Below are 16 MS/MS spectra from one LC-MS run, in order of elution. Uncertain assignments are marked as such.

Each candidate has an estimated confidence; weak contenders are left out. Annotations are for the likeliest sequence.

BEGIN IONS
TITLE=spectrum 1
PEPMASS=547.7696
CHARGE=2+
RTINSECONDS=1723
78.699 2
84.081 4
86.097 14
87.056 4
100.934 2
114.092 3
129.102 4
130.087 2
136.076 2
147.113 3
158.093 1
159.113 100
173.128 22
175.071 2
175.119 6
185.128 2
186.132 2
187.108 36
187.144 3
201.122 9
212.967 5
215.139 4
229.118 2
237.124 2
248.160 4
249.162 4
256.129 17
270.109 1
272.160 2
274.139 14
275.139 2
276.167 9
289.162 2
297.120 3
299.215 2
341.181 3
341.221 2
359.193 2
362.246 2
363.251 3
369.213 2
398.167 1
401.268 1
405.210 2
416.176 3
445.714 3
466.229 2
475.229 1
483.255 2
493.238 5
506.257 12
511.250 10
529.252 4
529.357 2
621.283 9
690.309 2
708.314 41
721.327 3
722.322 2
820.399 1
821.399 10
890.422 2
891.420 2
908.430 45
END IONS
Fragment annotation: 86.097 Imm-L/I, 158.093 y1-NH3+, 159.113 a2+, 173.128 int(SL-CO), 175.119 y1+, 187.108 b2+, 201.122 int(SL), 256.129 b3-H2O+, 274.139 b3+, 276.167 y2+, 369.213 b4-H2O+, 405.210 y3+, 445.714 y8-H2O++, 506.257 y4+, 621.283 y5+, 690.309 y6-H2O+, 708.314 y6+, 821.399 y7+, 890.422 y8-H2O+, 891.420 y8-H2O+ isotope, 908.430 y8+
First choice: SVSLSDTETR (prob. 99%)
PTMs: none | Backbone bonds with an ion: 8 of 9 | Organism: Bos taurus | Precursor neutral mass: 1093.525 Da | Peptide ends: one end was not made by the enzyme

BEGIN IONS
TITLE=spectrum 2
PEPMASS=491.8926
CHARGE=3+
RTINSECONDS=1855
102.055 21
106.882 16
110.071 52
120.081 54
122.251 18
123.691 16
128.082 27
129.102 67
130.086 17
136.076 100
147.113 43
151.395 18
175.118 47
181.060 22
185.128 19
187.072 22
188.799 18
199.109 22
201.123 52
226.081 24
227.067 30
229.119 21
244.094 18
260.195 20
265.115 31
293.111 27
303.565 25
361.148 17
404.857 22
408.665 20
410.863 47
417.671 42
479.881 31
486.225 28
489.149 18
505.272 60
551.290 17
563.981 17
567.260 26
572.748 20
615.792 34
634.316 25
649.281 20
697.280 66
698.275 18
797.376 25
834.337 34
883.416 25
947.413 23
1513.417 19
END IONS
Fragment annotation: 102.055 Imm-E, 110.071 Imm-H, 175.118 y1+, 226.081 b2-H2O+, 227.067 b2-NH3+, 244.094 b2+, 408.665 y6-H2O++, 410.863 y10+++, 417.671 y6++, 486.225 prec-NH3+++, 567.260 y9++, 615.792 y10++, 697.280 y5+, 834.337 y6+, 947.413 y7+
First choice: QDPSVLHTEEM[Dioxidation]R (prob. 85%) / something else (prob. 15%)
PTMs: dioxidation on M11 | Backbone bonds with an ion: 6 of 11 | Organism: Bos taurus | Precursor neutral mass: 1472.656 Da

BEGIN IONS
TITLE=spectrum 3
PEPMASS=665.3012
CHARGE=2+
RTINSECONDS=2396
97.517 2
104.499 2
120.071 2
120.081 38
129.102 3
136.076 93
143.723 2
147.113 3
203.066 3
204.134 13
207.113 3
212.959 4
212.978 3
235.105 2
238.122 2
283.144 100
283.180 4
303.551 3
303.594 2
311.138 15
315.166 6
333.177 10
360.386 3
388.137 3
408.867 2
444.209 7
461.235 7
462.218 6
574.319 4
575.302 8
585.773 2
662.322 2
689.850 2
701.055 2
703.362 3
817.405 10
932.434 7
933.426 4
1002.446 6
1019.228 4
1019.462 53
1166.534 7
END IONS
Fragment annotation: 120.081 Imm-F, 129.102 y1-H2O+, 136.076 Imm-Y, 147.113 y1+, 203.066 int(SD), 204.134 y2+, 283.144 a2+, 311.138 b2+, 315.166 y3-H2O+, 333.177 y3+, 444.209 y4-NH3+, 461.235 y4+, 574.319 y5+, 703.362 y6+, 817.405 y7+, 932.434 y8+, 1002.446 y9-NH3+, 1019.462 y9+, 1166.534 y10+
First choice: YFSDNQ[Deamidated]LQEGK (prob. 55%) / YFSDNQLQ[Deamidated]EGK (prob. 35%) / YFSDN[Deamidated]QLQEGK (prob. 5%)
Too few site-determining ions to place the modification firmly.
Organism: Bos taurus | Precursor neutral mass: 1328.588 Da

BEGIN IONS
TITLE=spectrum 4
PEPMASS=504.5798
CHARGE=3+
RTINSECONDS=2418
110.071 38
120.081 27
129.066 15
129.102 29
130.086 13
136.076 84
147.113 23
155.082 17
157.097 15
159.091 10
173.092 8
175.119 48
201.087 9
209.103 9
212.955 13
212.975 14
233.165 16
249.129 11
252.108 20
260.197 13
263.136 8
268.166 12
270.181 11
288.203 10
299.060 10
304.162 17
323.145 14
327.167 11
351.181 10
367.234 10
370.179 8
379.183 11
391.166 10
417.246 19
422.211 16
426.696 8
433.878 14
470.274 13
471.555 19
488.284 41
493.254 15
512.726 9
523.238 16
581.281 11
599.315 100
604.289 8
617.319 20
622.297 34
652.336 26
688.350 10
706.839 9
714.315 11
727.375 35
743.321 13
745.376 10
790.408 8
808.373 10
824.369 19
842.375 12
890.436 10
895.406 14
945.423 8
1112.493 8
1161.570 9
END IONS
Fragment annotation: 110.071 Imm-H, 129.066 int(GA), 129.102 a2+, 136.076 Imm-Y, 157.097 b2+, 173.092 int(AE-CO), 175.119 y1+, 201.087 int(AE), 209.103 int(HA), 252.108 int(GGH), 304.162 y2+, 323.145 int(GGHA), 327.167 y6-NH3++, 351.181 b4+, 417.246 y3+, 422.211 b5+, 470.274 y4-H2O+, 471.555 y14+++, 488.284 y4+, 493.254 b6+, 512.726 b11++, 581.281 y11++, 599.315 y5+, 604.289 b7-H2O+, 622.297 b7+, 652.336 y6-H2O+, 706.839 y14++, 727.375 y7+, 824.369 b9-H2O+, 842.375 b9+, 890.436 y8+, 895.406 b10-H2O+, 1161.570 y11+
First choice: VGGHAAEYGAE[Dehydrated]ALER (prob. 50%) / something else (prob. 50%)
Precursor neutral mass: 1510.718 Da

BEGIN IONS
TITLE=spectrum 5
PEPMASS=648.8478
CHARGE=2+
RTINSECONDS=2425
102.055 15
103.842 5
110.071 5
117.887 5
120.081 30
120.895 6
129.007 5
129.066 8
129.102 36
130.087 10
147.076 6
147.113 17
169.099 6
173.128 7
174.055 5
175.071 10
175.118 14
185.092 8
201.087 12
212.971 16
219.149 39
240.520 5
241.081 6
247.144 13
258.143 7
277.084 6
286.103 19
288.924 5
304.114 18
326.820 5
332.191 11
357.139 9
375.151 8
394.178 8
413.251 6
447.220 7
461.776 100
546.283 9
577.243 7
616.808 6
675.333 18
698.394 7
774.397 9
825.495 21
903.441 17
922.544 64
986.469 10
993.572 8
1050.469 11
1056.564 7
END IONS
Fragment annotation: 102.055 Imm-E, 147.076 a2+, 169.099 int(AP), 175.071 b2+, 175.118 y1+, 201.087 int(EA), 286.103 b3-H2O+, 304.114 b3+, 357.139 b4-H2O+, 375.151 b4+, 413.251 y8++, 461.776 y9++, 825.495 y8+, 922.544 y9+, 993.572 y10+
First choice: SSEAPPIQAAAVR (prob. 90%)
PTMs: none | Backbone bonds with an ion: 5 of 12 | Organism: Bos taurus | Precursor neutral mass: 1295.681 Da | Peptide ends: one end was not made by the enzyme

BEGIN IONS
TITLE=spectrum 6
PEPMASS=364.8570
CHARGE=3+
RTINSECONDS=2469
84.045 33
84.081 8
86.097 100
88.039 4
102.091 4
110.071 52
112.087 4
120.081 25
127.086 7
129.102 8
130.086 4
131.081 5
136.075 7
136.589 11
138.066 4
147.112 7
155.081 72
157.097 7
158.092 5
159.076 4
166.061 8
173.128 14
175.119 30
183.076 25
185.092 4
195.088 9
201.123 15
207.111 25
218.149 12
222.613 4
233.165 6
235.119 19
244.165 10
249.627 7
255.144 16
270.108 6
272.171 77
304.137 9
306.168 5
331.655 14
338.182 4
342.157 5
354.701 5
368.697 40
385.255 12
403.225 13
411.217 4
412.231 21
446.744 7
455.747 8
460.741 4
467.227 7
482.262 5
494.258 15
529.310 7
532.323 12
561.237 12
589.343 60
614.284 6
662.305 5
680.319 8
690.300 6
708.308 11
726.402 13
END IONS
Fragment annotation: 84.045 Imm-E-H2O, 86.097 Imm-L/I, 110.071 Imm-H, 112.087 Imm-R-NH3, 120.081 Imm-F, 136.589 y2++, 158.092 y1-NH3+, 175.119 y1+, 183.076 b2-H2O+, 195.088 int(HG), 235.119 int(PH), 255.144 y2-NH3+, 270.108 b3+, 272.171 y2+, 304.137 int(S[Dehydrated]PH), 342.157 int(HGF), 385.255 y3+, 412.231 y7++, 446.744 y8++, 482.262 y9++, 532.323 y4+, 561.237 b6+, 589.343 y5+, 690.300 b7-H2O+, 708.308 b7+, 726.402 y6+
First choice: EAS[Dehydrated]PHGFLPR (prob. 70%) / E[Dehydrated]ASPHGFLPR (prob. 15%) / something else (prob. 15%)
Too few site-determining ions to place the modification firmly.
Precursor neutral mass: 1091.549 Da

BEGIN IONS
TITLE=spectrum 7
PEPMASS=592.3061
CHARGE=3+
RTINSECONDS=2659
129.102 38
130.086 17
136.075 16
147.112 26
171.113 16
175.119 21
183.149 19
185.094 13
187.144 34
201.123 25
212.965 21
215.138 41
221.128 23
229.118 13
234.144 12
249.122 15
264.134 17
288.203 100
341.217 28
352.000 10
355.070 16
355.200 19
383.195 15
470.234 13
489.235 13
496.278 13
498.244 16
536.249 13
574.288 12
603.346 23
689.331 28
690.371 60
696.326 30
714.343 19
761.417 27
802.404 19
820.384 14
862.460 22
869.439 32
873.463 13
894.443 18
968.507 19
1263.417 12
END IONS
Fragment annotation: 175.119 y1+, 183.149 a2+, 288.203 y2+, 355.200 b4+, 603.346 y5+, 690.371 y6+, 696.326 b9-H2O+, 714.343 b9+, 761.417 y7+, 862.460 y8+
First choice: LPSGSGAGSPTTASTVDIR picked at isotope +1 (prob. 90%)
PTMs: none | Backbone bonds with an ion: 8 of 18 | Organism: Bos taurus | Precursor neutral mass: 1773.896 Da (M+1 peak)

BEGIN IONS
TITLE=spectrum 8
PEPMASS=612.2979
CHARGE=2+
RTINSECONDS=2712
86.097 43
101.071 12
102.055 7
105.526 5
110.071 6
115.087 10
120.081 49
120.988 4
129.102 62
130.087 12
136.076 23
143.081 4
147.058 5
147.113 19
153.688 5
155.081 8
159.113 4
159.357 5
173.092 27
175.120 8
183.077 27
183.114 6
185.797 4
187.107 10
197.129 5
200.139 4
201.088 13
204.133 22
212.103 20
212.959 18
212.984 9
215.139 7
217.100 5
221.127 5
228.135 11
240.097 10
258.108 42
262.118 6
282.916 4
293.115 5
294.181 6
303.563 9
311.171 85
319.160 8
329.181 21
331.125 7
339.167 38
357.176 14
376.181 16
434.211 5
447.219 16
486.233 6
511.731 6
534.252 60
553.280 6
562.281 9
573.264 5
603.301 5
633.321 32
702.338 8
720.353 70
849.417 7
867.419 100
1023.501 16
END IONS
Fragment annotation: 102.055 a1+, 120.081 Imm-F, 129.102 y1-H2O+, 130.087 y1-NH3+, 147.113 y1+, 173.092 a2+, 183.077 b2-H2O+, 187.107 y2-NH3+, 201.088 b2+, 204.133 y2+, 228.135 int(AGV), 240.097 b3-H2O+, 258.108 b3+, 319.160 y3+, 329.181 a4+, 331.125 int(SAGD), 339.167 b4-H2O+, 357.176 b4+, 376.181 y4+, 434.211 y9++, 447.219 y5+, 486.233 b5-H2O+, 534.252 y6+, 573.264 b6-H2O+, 603.301 prec-H2O++, 633.321 y7+, 702.338 y8-H2O+, 720.353 y8+, 849.417 y9-H2O+, 867.419 y9+, 1023.501 y11+
First choice: EAGVFSVSAGDGK (prob. 99%)
PTMs: none | Backbone bonds with an ion: 11 of 12 | Organism: Bos taurus | Precursor neutral mass: 1222.581 Da | Peptide ends: one end was not made by the enzyme

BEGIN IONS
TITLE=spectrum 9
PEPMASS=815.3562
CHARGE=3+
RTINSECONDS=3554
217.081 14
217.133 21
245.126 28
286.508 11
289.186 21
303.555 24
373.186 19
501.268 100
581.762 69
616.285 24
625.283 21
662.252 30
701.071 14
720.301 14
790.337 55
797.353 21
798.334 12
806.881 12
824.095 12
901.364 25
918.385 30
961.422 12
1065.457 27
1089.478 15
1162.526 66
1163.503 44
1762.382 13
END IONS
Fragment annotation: 217.081 int(SE), 217.133 int(PF-CO), 245.126 int(PF), 289.186 y3+, 373.186 int(PFQ), 501.268 y5+, 581.762 y10++, 616.285 y6+, 625.283 y11++, 790.337 y7+, 901.364 y8-NH3+, 918.385 y8+, 961.422 b9-NH3+, 1065.457 b10+, 1162.526 y10+
First choice: GISC[Propionamide]MNTTVSESPFQC[Propionamide]DPDAAK picked at isotope +1 (prob. 75%) / GISC[Propionamide]MN[Deamidated]TTVSESPFQC[Propionamide]DPDAAK (prob. 15%)
The extra dalton could be deamidation or an isotope peak.
Organism: Bos taurus | Precursor neutral mass: 2443.047 Da (M+1 peak)

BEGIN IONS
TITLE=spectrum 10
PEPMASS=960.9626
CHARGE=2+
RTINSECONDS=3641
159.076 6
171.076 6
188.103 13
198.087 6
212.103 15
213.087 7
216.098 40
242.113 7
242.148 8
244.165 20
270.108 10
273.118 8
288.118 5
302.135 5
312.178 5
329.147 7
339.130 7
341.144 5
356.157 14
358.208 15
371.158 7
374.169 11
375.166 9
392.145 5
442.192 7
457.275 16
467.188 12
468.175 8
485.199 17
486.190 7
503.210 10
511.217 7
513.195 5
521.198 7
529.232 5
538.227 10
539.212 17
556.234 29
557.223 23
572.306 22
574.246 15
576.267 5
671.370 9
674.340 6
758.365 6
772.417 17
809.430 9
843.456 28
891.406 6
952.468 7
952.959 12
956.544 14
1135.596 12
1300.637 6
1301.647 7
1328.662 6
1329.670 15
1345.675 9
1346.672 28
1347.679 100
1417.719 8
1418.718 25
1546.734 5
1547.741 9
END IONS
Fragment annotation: 159.076 int(TG), 188.103 a2+, 198.087 b2-H2O+, 212.103 int(NP), 216.098 b2+, 244.165 y2+, 270.108 int(GTE-H2O), 273.118 b3+, 288.118 int(GTE), 302.135 int(TEA), 329.147 int(DVN), 356.157 b4-H2O+, 358.208 y3+, 374.169 b4+, 392.145 int(P[Oxidation]DY), 457.275 y4+, 485.199 b5-H2O+, 486.190 b5-NH3+, 503.210 b5+, 556.234 b6-H2O+, 557.223 b6-NH3+, 572.306 y5+, 574.246 b6+, 576.267 int(P[Oxidation]DYLA), 671.370 y6+, 674.340 y12++, 772.417 y7+, 843.456 y8+, 956.544 y9+, 1329.670 y12-H2O+, 1347.679 y12+, 1418.718 y13+, 1547.741 y14+
First choice: NTGTEAP[Oxidation]DYLATVDVNPK (prob. 45%) / something else (prob. 55%)
Precursor neutral mass: 1919.911 Da

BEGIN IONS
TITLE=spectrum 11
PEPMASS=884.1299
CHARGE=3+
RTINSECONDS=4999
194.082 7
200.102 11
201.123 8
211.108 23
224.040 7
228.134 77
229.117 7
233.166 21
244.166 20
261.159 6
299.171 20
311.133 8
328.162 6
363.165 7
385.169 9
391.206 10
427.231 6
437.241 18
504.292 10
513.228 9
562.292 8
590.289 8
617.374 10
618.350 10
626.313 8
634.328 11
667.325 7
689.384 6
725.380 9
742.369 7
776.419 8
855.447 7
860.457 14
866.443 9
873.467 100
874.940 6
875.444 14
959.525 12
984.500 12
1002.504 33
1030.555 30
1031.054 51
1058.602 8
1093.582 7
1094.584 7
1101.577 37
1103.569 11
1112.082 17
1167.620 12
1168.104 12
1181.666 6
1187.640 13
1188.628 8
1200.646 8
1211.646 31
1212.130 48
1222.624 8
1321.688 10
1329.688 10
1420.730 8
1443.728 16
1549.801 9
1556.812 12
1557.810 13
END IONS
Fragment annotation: 200.102 int(QA), 201.123 int(EV-CO), 211.108 b2-NH3+, 228.134 b2+, 229.117 int(EV), 299.171 b3+, 328.162 int(QAQ), 363.165 int(AQY), 385.169 int(EPSA), 391.206 int(PGVH), 427.231 b4+, 437.241 y8++, 504.292 int(PGVHI), 513.228 int(PSAEQ), 590.289 b5+, 617.374 int(PGVHII), 618.350 y5+, 626.313 int(PSAEQI), 689.384 y6+, 725.380 b13++, 776.419 y7+, 855.447 y8-H2O+, 873.467 y8+, 984.500 y9-H2O+, 1002.504 y9+, 1030.555 y19++, 1031.054 y19++ isotope, 1093.582 b10+, 1094.584 b10+ isotope, 1101.577 y10+, 1103.569 y20-NH3++, 1112.082 y20++, 1167.620 y21-NH3++, 1200.646 y11+, 1211.646 y22++, 1329.688 y12+, 1443.728 y13+, 1556.812 y14+, 1557.810 y14+ isotope
First choice: VQAQYPGVHIINEVVEPSAEQITK picked at isotope +1 (prob. 60%) / VQAQYPGVHIIN[Deamidated]EVVEPSAEQITK (prob. 15%) / something else (prob. 25%)
The extra dalton could be deamidation or an isotope peak.
Precursor neutral mass: 2649.368 Da (M+1 peak)

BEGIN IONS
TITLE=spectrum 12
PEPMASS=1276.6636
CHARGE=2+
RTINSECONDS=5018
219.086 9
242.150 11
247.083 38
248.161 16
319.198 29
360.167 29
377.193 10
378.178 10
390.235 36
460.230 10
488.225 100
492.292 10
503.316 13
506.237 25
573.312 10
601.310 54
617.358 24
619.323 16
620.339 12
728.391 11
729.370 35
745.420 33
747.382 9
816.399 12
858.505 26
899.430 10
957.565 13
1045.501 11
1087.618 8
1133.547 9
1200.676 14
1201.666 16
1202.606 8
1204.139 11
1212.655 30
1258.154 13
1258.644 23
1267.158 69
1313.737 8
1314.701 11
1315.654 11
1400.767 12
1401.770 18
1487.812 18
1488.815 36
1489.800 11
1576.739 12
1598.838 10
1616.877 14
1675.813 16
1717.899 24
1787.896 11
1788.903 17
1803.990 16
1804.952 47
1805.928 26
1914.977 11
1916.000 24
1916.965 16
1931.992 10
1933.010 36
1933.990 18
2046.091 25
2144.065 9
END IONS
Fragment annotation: 248.161 y2+, 319.198 y3+, 390.235 y4+, 492.292 int(HLQI), 503.316 y5+, 617.358 y6+, 728.391 y7-NH3+, 745.420 y7+, 858.505 y8+, 957.565 y9+, 1200.676 y11+, 1204.139 y22-NH3++, 1212.655 y22++, 1313.737 y12+, 1400.767 y13+, 1401.770 y13+ isotope, 1487.812 y14+, 1598.838 y15-H2O+, 1616.877 y15+, 1717.899 y16+, 1787.896 y17-NH3+, 1788.903 y17-NH3+ isotope, 1804.952 y17+, 1914.977 y18-H2O+, 1933.010 y18+, 2046.091 y19+
First choice: QHLQIQSTQ[Deamidated]SSLNEVIQNLAATK (prob. 90%)
PTMs: deamidation on Q9 | Backbone bonds with an ion: 18 of 22 | Precursor neutral mass: 2551.313 Da

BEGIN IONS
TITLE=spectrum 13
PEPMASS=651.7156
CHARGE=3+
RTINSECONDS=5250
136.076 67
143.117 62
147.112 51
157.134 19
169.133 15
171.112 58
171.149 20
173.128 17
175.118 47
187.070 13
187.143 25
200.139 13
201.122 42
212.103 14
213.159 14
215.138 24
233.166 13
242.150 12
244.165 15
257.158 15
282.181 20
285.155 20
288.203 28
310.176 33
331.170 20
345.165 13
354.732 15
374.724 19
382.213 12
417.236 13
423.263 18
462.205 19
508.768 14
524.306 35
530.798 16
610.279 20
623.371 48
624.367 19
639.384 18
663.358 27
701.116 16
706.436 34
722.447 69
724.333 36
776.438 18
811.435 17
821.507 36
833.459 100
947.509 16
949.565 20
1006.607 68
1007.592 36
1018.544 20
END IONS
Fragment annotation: 136.076 Imm-Y, 143.117 a2+, 147.112 y1+, 171.112 b2+, 173.128 int(VT-CO), 187.143 int(TL-CO), 201.122 int(VT), 215.138 int(TL), 242.150 int(LQ), 285.155 int(NIG), 310.176 y2+, 417.236 b8++, 423.263 y3+, 524.306 y4+, 530.798 b11++, 623.371 y5+, 663.358 b6+, 722.447 y6+, 776.438 b7+, 821.507 y7+, 833.459 b8+, 949.565 y9+, 1006.607 y10+
First choice: VALQHNIGIGGAVVVTLYK picked at isotope +1 (prob. 99%)
PTMs: none | Backbone bonds with an ion: 14 of 18 | Organism: Bos taurus | Precursor neutral mass: 1952.125 Da (M+1 peak)

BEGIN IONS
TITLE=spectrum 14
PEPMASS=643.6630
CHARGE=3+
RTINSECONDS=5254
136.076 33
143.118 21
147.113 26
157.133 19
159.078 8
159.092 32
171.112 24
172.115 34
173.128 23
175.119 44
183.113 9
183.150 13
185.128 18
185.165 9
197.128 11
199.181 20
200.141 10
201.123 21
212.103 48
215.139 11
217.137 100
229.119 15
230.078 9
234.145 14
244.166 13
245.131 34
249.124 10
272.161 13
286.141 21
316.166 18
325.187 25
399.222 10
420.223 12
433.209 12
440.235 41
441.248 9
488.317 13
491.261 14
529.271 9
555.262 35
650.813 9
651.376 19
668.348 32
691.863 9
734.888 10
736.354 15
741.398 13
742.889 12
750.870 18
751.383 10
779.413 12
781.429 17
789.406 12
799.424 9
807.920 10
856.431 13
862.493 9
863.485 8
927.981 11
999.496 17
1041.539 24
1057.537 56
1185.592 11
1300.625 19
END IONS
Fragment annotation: 147.113 y1+, 159.092 Imm-W, 217.137 a2+, 234.145 y2+, 245.131 b2+, 272.161 int(ALS), 316.166 b3+, 420.223 y3+, 491.261 y4+, 650.813 y11++, 741.398 y6+, 750.870 y13++, 856.431 y7+, 999.496 y8+, 1185.592 y10+, 1300.625 y11+
First choice: MIALSIDSVE[Methyl]DHLAWSK (prob. 90%)
PTMs: methylation on E10 | Backbone bonds with an ion: 12 of 16 | Precursor neutral mass: 1927.967 Da

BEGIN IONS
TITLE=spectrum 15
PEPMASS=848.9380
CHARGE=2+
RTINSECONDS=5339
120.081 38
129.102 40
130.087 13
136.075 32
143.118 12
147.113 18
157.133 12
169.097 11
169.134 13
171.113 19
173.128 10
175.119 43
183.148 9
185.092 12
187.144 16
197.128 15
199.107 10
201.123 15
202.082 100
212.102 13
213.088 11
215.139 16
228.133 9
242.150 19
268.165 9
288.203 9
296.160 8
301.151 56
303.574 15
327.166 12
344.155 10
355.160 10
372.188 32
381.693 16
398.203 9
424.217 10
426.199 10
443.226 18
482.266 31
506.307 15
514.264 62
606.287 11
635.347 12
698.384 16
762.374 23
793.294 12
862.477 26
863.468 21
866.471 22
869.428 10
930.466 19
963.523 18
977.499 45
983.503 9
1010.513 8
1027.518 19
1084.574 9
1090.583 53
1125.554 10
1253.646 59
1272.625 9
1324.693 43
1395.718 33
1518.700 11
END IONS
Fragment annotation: 120.081 Imm-F, 136.075 Imm-Y, 143.118 int(VA-CO), 171.113 int(VA), 175.119 y1+, 202.082 b2+, 228.133 int(NL), 242.150 int(VAA), 288.203 y2+, 301.151 b3+, 355.160 b4-NH3+, 372.188 b4+, 426.199 b5-NH3+, 443.226 b5+, 506.307 y4+, 606.287 b6+, 635.347 y5+, 862.477 y7+, 977.499 y8+, 1090.583 y9+, 1253.646 y10+, 1324.693 y11+, 1395.718 y12+
First choice: SNVAAYLDNLEAFLR picked at isotope +1 (prob. 99%)
PTMs: none | Backbone bonds with an ion: 11 of 14 | Organism: Bos taurus | Precursor neutral mass: 1695.861 Da (M+1 peak)

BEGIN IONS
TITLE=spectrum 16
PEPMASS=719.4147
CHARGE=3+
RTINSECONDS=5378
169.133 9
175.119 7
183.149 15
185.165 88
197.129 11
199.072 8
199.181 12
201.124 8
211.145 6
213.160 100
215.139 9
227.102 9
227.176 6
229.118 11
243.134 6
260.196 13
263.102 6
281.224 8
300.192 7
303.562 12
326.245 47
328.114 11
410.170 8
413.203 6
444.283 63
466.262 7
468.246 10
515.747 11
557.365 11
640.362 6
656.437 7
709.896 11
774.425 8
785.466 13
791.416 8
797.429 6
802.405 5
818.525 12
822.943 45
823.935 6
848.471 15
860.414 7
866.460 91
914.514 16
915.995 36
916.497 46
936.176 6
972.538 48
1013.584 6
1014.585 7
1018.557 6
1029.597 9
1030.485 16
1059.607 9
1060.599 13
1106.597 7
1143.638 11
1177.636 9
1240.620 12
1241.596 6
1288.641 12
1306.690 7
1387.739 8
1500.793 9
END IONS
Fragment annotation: nothing assigned
First choice: not identified
Precursor neutral mass: 2155.222 Da

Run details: The material is from Bos taurus. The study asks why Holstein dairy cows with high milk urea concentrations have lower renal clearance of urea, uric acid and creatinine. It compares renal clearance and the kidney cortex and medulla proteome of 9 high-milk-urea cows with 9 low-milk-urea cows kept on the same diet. Recorded for this sample: strain: German Holstein; material: kidney cortex and medulla; medium: total mixed ration, 15% crude protein. Proteins were subjected to digestion with trypsin. Source instrument: Q Exactive HF.